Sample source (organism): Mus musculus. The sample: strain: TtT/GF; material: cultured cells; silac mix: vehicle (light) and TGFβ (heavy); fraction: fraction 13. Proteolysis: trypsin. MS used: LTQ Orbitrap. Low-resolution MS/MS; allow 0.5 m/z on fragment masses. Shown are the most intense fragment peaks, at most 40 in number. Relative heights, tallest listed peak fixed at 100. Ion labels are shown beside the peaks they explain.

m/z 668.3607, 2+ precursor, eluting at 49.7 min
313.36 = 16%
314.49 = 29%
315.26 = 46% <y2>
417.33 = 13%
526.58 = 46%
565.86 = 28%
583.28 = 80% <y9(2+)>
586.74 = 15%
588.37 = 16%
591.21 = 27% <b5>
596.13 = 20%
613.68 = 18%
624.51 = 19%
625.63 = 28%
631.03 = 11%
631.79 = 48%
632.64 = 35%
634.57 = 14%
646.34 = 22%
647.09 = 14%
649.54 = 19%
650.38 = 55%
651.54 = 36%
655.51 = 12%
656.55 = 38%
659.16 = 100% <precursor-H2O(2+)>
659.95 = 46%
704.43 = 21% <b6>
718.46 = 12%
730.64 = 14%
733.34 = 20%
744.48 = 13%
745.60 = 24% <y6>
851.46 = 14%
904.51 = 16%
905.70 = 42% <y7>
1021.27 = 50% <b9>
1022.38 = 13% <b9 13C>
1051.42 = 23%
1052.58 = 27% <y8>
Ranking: {"AVLFC[Carbamidomethyl]LSDDK[Label:13C(6)]R[Label:13C(6)]": "99%"}
Mods: carbamidomethylation on C5, a heavy SILAC label on K10 and a heavy SILAC label on R11 | Elemental formula: C45[13C]12H94N16O18S | Calculated monoisotopic mass: 1334.7055 Da | Precursor error: +1.0 ppm | Backbone bonds with an ion: 6 of 10 | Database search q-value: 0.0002 | Organism: Mus musculus | Neutral mass: 1334.707 Da | Order not shown by the fragments: A1-V2, S7-D9, K10-R11